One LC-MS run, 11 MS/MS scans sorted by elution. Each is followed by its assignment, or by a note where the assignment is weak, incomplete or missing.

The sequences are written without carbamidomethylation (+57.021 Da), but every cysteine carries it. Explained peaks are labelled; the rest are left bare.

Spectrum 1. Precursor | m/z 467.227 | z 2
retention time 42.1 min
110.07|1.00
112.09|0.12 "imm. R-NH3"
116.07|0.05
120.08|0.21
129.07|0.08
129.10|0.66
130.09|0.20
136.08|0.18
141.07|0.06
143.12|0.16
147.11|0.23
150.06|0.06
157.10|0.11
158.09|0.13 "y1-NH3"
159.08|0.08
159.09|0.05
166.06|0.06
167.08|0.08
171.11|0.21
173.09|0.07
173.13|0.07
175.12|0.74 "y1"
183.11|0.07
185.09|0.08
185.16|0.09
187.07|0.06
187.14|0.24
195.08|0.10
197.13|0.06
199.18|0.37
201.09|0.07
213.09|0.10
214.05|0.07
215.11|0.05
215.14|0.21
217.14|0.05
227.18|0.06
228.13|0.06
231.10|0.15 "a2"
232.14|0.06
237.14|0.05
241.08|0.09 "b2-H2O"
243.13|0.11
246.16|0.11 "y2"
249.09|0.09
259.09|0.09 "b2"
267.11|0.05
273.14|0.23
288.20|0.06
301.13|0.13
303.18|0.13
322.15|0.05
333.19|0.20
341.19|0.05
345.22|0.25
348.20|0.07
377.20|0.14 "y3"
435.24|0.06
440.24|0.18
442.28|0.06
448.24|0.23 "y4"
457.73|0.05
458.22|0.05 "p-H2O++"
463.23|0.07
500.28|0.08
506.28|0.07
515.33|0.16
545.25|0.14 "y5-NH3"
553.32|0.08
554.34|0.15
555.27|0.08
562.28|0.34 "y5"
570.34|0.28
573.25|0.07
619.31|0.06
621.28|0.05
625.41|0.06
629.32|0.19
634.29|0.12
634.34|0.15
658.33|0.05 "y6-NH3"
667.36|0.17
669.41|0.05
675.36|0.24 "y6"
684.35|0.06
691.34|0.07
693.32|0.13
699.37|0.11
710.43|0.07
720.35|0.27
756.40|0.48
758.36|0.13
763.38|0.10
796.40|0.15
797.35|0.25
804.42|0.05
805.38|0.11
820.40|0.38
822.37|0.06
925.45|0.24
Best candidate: EELNAMAR
Reliability: 0.99
Lower-ranked matches: none
Chemical formula: C37H64N12O14S
Bonds covered: 6 of 7
Neutral mass: 932.439 Da
Likely interfering peptide: LITM(ox)EENLHQR (3+), giving 227.18 = b2, 303.18 = y2, 440.24 = y3, 553.32 = y4, 667.36 = y5, 796.40 = y6, 925.45 = y7

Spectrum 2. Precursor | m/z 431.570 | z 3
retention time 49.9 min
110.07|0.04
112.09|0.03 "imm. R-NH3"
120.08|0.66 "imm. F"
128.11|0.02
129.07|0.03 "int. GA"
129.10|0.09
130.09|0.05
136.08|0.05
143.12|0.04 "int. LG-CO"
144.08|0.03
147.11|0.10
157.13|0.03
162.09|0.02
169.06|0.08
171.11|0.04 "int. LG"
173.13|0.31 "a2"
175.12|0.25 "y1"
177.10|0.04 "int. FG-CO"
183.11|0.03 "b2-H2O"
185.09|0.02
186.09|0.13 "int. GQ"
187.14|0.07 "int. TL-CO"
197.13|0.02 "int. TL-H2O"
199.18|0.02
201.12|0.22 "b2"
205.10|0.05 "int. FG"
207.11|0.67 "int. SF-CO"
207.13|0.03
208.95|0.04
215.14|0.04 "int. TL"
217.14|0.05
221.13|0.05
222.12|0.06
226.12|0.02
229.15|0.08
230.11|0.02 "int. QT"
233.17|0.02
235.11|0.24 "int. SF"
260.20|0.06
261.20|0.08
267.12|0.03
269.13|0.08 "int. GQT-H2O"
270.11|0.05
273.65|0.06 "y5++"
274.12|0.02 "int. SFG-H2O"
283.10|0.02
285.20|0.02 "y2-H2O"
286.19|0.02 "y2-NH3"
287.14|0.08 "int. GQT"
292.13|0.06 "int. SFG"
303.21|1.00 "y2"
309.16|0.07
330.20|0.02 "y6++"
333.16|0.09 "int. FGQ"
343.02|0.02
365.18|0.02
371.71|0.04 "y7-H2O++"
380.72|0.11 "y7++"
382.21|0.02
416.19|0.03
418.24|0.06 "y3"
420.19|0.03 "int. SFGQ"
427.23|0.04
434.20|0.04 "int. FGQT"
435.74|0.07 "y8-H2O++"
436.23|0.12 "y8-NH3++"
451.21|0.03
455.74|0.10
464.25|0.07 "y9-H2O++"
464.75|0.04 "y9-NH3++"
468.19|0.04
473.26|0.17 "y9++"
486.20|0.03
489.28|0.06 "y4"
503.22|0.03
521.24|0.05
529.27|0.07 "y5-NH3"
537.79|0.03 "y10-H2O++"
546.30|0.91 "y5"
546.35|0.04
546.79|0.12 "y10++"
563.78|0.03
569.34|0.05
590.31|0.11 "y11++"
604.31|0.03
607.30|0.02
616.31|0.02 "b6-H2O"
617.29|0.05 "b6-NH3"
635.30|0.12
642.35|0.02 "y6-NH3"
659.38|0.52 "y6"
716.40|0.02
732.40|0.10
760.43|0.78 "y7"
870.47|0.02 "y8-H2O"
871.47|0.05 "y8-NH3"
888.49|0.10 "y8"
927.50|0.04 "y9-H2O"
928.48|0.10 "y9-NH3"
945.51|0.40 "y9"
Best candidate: ISFGQTLGADKR
Reliability: 0.99
Lower-ranked matches: none
Chemical formula: C56H93N17O18
Bonds covered: 11 of 11
Neutral mass: 1291.688 Da

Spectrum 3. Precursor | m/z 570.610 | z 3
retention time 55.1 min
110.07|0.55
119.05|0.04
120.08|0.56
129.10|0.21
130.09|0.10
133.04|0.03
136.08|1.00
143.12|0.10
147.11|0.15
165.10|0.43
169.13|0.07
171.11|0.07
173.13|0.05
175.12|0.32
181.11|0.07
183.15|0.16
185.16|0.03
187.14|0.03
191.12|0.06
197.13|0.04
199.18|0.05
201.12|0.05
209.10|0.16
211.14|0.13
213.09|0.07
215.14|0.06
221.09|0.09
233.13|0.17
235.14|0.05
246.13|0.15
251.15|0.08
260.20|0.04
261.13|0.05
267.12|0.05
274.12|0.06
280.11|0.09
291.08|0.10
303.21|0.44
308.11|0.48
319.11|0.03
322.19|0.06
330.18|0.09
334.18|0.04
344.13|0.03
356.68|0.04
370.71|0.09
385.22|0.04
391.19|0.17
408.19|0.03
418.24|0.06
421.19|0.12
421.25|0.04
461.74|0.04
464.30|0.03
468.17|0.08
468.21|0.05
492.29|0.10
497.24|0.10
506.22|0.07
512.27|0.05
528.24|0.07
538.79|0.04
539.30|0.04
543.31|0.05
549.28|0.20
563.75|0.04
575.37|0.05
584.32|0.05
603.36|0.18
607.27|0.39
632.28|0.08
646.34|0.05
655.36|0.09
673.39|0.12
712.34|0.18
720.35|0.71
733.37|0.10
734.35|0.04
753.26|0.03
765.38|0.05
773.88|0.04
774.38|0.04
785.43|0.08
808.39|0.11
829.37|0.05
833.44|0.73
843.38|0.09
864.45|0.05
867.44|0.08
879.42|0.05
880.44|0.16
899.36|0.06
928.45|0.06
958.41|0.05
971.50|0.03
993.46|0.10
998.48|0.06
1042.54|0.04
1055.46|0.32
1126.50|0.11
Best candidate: not identified
Neutral mass: 1708.808 Da
Seems to contain ions of: FCIITDTDR (2+), giving 175.12 = y1, 308.11 = b2, 391.19 = y3, 421.19 = b3, 506.22 = y4, 607.27 = y5, 720.35 = y6, 833.44 = y7, 993.46 = y8

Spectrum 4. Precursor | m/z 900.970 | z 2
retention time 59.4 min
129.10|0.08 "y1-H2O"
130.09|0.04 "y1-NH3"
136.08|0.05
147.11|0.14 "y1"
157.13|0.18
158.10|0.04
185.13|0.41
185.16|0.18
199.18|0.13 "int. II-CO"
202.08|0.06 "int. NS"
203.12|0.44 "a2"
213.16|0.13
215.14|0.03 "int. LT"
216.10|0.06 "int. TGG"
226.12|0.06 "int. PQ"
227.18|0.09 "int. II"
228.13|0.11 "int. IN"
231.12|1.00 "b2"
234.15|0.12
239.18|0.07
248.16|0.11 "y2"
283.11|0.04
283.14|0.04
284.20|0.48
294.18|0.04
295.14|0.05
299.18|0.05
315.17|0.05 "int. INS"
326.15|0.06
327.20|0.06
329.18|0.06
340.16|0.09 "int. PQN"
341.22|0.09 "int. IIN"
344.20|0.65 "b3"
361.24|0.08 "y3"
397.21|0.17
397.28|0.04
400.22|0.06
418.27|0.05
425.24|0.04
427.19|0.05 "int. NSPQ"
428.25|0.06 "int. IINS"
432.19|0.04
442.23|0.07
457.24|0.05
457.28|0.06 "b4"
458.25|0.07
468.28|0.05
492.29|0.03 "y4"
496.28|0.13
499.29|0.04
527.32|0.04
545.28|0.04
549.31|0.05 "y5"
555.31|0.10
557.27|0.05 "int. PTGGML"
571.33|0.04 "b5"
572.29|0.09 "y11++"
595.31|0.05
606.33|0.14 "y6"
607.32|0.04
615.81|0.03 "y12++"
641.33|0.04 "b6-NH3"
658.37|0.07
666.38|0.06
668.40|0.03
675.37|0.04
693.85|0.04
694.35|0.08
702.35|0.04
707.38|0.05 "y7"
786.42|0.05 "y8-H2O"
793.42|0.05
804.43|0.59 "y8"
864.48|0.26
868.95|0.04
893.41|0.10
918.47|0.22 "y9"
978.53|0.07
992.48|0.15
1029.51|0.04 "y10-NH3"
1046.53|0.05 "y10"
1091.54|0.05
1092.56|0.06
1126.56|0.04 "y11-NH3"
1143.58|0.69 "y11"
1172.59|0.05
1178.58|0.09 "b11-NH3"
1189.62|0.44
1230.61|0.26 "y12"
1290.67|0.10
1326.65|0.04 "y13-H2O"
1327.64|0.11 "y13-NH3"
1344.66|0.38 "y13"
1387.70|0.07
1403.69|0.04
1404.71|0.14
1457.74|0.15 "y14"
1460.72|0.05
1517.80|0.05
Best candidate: MVIINSPQNPTGGMLTK
Reliability: 0.99
Lower-ranked matches: none
Chemical formula: C77H133N21O24S2
Bonds covered: 15 of 16
Neutral mass: 1799.925 Da
Likely interfering peptide: VIEGPQSVVFQEAENR (2+), giving 213.16 = b2, 496.28 = b5, 893.41 = y7, 992.48 = y8, 1091.54 = y9, 1403.69 = y12, 1460.72 = y13

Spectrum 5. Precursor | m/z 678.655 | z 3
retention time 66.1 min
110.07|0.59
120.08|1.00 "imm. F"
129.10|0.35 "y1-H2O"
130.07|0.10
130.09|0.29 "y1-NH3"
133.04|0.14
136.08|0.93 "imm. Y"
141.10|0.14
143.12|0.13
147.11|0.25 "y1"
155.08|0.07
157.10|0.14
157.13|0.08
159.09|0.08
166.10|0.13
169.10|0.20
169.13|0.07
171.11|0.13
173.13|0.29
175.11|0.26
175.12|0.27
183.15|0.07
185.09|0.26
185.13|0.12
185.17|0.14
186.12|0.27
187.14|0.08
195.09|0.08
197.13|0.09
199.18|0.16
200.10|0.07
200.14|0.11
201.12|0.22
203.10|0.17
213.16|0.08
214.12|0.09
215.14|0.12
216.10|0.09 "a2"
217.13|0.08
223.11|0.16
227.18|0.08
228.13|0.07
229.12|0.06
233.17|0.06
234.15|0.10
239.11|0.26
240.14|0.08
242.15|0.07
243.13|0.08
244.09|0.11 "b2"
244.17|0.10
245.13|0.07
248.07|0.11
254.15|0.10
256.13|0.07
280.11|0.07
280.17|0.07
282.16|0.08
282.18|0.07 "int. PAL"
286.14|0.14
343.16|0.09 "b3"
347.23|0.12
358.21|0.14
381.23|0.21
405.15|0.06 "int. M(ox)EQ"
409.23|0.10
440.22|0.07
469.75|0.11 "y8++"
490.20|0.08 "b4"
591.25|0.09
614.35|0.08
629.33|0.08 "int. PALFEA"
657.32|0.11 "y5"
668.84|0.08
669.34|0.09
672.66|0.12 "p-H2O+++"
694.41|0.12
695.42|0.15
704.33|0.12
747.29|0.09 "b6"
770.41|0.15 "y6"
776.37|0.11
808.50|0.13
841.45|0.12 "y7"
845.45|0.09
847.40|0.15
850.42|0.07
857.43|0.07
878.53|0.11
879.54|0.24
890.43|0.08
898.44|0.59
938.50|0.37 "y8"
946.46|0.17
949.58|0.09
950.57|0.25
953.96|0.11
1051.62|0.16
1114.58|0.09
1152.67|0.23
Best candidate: NEVM(ox)EQVSYPALFEAYK
Reliability: 0.99
Lower-ranked matches: none
Chemical formula: C92H136N20O30S
Bonds covered: 9 of 16
Neutral mass: 2032.943 Da
Likely interfering peptide: TTTTAAITFVLSK (2+), giving 203.10 = b2, 234.15 = y2, 347.23 = y3, 694.41 = y6, 878.53 = y8, 949.58 = y9

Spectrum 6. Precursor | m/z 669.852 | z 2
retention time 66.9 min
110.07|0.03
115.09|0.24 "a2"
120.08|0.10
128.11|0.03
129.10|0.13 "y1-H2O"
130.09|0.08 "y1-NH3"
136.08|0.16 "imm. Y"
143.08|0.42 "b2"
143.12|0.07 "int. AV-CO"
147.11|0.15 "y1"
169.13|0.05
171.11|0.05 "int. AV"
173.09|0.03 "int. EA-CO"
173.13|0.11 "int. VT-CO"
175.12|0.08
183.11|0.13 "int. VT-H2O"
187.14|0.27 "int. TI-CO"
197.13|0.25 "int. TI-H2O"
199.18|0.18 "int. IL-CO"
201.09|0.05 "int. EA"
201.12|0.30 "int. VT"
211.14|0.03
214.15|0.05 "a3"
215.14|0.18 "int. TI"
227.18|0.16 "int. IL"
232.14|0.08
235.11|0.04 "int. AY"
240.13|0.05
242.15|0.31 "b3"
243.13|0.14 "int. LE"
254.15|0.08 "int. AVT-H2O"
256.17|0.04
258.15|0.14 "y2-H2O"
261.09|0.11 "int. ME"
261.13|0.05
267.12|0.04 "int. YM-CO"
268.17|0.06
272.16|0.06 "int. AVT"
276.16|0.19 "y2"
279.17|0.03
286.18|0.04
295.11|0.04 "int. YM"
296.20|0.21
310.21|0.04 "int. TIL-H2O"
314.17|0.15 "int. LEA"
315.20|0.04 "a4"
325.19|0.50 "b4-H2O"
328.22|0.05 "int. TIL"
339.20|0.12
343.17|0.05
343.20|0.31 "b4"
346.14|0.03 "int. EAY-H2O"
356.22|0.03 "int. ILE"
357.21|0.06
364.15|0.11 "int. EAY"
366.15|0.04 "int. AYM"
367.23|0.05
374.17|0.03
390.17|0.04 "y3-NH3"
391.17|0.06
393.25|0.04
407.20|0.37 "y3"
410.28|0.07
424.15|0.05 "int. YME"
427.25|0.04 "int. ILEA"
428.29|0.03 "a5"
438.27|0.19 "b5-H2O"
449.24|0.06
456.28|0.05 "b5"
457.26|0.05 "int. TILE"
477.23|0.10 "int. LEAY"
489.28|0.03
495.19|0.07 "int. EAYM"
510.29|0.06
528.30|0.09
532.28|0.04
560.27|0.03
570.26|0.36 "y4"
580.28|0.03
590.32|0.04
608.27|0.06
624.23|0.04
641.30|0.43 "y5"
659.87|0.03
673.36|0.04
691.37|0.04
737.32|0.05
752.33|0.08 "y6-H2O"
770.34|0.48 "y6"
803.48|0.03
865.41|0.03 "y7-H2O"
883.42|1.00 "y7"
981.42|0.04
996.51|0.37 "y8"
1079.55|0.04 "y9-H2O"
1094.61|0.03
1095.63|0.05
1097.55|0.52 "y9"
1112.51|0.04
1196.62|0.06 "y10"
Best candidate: AAVTILEAYMEK
Reliability: 0.99
Lower-ranked matches: none
Chemical formula: C60H99N13O19S
Bonds covered: 10 of 11
Neutral mass: 1337.689 Da

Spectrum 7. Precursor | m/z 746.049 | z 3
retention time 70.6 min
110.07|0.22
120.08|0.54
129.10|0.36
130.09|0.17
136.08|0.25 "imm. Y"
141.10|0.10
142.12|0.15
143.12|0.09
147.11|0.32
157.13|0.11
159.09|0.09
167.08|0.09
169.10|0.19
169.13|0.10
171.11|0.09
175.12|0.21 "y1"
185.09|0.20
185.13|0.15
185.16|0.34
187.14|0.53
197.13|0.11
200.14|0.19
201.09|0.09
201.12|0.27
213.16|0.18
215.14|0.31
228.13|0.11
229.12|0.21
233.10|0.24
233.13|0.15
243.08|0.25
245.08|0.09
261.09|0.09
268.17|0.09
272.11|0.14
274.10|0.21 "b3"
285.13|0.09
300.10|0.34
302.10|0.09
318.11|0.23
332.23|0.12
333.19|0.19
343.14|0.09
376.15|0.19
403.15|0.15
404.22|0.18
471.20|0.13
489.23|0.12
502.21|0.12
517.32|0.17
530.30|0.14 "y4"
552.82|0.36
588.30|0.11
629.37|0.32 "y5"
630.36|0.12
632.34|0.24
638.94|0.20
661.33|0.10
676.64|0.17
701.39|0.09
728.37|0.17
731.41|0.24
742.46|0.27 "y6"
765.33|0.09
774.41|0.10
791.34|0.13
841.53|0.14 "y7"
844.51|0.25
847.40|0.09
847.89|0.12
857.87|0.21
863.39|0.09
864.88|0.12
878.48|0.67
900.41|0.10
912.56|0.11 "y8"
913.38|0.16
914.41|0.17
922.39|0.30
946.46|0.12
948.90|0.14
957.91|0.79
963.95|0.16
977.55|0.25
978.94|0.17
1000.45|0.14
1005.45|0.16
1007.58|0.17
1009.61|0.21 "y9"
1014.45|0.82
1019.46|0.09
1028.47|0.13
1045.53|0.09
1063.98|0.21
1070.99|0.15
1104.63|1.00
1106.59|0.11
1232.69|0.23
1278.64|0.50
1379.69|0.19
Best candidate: SEGLSYM(ox)AGSDLPAVLVNIQR
Reliability: 0.90
Lower-ranked matches: none
Chemical formula: C96H158N26O33S
Bonds covered: 8 of 20
Neutral mass: 2235.125 Da
Likely interfering peptide: ITGDEVFVDIAWK (2+), giving 147.11 = y1, 215.14 = b2, 333.19 = y2, 517.32 = y4, 632.34 = y5, 731.41 = y6, 878.48 = y7, 977.55 = y8, 1106.59 = y9, 1278.64 = y11, 1379.69 = y12

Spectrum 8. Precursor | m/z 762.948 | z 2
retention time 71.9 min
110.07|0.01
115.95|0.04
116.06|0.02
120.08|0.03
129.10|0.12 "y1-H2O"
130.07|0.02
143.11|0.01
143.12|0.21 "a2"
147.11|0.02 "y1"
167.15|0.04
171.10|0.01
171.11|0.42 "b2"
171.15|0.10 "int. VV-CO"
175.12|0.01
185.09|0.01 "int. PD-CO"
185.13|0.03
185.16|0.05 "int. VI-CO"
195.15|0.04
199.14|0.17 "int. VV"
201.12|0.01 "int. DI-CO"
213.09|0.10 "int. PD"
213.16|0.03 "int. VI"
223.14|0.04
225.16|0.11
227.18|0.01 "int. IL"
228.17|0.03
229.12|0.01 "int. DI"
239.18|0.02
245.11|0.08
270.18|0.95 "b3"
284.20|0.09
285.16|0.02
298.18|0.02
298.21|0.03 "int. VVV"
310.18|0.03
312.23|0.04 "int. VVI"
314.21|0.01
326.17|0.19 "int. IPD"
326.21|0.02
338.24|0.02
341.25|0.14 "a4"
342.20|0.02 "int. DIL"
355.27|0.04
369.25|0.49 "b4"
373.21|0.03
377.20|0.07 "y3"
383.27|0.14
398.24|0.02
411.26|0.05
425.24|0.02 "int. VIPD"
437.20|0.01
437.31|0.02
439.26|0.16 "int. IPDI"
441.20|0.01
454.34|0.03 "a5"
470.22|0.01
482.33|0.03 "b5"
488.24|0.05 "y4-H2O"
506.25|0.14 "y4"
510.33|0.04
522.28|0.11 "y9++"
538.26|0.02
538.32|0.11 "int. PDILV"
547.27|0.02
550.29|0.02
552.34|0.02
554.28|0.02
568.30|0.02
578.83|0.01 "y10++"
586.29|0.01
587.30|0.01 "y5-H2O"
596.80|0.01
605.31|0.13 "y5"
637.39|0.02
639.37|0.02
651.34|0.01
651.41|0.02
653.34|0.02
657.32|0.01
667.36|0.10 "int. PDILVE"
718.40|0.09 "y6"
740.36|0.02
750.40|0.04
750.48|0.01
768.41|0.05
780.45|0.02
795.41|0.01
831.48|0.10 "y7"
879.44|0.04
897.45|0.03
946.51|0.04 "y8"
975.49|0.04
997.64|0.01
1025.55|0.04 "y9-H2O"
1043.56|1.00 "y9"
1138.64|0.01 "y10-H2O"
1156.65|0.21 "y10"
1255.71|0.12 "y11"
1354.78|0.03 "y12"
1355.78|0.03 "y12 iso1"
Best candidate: AVVVIPDILVETEK
Reliability: 0.99
Lower-ranked matches: none
Chemical formula: C70H121N15O22
Bonds covered: 11 of 13
Neutral mass: 1523.881 Da

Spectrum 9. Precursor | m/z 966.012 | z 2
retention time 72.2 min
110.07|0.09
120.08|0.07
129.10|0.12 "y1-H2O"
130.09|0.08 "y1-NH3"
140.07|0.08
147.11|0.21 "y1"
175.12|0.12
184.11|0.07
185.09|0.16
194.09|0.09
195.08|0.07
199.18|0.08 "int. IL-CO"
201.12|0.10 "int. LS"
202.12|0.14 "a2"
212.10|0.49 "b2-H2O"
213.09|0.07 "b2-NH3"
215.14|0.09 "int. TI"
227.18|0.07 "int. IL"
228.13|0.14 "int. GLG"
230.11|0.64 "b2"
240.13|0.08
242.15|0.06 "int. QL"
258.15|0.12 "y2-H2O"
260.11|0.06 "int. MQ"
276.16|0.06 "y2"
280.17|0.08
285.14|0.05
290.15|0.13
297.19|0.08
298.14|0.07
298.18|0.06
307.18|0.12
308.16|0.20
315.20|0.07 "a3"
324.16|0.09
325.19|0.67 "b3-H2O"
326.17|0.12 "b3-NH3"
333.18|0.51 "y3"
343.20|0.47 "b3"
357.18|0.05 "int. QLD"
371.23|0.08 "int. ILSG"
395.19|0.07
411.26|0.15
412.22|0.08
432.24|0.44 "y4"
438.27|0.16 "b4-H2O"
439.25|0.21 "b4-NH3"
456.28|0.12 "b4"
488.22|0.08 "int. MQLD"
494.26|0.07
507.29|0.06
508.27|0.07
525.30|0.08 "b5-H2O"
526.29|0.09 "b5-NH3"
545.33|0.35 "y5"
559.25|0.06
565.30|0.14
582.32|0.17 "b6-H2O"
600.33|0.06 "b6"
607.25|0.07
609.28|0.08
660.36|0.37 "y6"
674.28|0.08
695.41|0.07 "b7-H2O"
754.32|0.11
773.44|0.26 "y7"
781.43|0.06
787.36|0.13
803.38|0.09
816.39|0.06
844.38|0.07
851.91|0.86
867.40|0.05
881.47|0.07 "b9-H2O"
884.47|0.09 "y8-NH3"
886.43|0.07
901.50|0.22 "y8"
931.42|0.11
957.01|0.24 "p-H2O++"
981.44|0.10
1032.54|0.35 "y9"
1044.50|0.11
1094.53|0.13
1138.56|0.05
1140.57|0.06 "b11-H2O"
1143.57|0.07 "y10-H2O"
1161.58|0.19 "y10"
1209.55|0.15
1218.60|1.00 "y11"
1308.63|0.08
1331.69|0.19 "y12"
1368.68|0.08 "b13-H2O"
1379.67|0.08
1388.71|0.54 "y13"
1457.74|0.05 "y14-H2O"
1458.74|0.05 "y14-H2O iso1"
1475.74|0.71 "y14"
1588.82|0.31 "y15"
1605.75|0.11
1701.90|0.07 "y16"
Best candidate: QTILSGLGEMQLDIVGEK
Reliability: 0.99
Lower-ranked matches: none
Chemical formula: C83H143N21O29S
Bonds covered: 16 of 17
Neutral mass: 1930.009 Da

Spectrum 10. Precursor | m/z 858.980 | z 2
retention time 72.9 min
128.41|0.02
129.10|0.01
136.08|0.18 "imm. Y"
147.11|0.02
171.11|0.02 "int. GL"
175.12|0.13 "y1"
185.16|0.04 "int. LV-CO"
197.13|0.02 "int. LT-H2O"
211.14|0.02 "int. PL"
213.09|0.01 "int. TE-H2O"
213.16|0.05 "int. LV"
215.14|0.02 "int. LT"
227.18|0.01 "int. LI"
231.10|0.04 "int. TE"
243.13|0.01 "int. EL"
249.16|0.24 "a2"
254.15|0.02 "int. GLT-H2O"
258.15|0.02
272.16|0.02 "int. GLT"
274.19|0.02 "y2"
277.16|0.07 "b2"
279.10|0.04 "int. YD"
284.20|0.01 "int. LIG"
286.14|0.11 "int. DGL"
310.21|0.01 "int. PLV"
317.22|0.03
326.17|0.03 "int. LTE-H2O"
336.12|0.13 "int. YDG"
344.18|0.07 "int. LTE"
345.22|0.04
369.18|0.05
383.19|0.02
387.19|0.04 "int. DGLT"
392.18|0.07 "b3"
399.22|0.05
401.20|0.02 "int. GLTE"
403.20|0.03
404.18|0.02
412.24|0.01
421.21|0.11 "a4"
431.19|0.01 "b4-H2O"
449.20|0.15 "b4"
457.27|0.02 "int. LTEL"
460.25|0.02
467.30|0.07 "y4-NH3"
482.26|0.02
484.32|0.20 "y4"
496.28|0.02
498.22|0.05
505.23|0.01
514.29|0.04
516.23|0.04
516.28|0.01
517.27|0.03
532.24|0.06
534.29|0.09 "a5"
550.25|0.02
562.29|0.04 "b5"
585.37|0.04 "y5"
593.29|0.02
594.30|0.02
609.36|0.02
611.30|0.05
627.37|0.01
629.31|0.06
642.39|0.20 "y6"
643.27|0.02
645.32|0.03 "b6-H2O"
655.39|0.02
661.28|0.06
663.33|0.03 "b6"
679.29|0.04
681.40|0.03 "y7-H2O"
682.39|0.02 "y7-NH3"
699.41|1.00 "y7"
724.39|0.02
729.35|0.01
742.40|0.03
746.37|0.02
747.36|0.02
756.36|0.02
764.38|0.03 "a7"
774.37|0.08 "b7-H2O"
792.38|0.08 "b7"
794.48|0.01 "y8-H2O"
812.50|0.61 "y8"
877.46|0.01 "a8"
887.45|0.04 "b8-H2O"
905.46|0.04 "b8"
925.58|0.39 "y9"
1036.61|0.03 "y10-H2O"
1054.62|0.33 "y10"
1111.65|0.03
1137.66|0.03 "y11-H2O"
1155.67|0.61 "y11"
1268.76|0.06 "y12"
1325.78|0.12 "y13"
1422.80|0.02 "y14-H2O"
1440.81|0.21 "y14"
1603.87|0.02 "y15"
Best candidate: IYDGLTELIGGTPLVR
Reliability: 0.99
Lower-ranked matches: none
Chemical formula: C78H129N19O24
Bonds covered: 14 of 15
Neutral mass: 1715.945 Da

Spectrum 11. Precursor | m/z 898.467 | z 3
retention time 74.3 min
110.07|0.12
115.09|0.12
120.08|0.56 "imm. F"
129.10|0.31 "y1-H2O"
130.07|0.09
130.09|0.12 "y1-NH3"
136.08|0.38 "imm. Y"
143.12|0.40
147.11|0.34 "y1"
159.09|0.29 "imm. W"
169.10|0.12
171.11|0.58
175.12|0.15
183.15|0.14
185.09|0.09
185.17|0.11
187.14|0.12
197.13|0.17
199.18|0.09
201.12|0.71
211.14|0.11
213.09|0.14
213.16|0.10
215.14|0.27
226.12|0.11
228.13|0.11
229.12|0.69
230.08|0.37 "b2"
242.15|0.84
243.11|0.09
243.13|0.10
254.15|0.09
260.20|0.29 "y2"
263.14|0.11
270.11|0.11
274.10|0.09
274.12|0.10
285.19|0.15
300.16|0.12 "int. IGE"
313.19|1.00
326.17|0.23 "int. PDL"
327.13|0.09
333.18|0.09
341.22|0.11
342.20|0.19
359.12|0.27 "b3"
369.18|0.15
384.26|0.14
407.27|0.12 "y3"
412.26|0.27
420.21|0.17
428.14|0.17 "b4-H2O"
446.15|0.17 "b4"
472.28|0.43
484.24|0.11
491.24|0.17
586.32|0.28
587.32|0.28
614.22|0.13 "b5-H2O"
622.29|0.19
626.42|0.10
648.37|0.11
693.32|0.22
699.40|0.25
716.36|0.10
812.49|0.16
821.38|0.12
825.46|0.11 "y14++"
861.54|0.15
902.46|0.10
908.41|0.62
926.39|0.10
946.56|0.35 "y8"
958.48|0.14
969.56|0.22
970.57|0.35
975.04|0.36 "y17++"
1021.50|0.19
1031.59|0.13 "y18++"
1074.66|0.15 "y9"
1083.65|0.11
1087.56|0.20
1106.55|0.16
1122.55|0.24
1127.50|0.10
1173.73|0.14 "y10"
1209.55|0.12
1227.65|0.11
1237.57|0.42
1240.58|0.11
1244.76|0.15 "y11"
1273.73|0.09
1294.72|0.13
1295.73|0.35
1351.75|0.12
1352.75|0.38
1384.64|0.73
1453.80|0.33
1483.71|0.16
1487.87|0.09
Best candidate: NDESWIGEINQYAVKPDLTLFIK
Reliability: 0.99
Lower-ranked matches: none
Chemical formula: C124H189N29O38
Bonds covered: 13 of 22
Neutral mass: 2692.379 Da

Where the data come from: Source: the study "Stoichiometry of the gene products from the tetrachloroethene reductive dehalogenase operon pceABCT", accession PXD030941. This one is from Dehalobacter restrictus. Cell-free extracts and soluble and membrane fractions from cultures grown on H2 with tetrachloroethene were analysed by discovery shotgun proteomics. These runs guided peptide selection for a targeted, heavy-peptide quantification. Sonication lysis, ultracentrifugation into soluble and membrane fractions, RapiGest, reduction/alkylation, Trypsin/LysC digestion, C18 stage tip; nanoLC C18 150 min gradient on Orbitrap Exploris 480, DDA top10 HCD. Cleaved with trypsin. Acquisition details: instrument Orbitrap Exploris 480, fragmentation HCD.